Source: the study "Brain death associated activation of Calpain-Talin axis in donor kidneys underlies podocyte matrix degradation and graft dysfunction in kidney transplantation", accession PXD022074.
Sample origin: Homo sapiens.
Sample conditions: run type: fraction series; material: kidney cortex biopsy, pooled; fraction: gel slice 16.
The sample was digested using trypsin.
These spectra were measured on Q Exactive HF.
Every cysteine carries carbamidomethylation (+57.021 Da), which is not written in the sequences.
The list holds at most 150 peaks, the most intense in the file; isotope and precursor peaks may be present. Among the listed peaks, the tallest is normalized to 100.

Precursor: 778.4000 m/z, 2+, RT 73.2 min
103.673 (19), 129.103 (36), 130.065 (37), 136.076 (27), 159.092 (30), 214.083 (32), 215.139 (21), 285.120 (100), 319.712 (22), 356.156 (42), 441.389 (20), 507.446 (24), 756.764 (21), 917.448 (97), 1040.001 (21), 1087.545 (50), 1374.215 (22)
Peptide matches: {"[Formyl]-QGAAIGIPYFTAYR": 0.40, "another sequence or form": 0.60}
Precursor neutral mass: 1554.785 Da
Peak identities:
917.448: y7
1087.545: y9
214.083: b2
285.120: b3
356.156: b4
136.076: immonium Y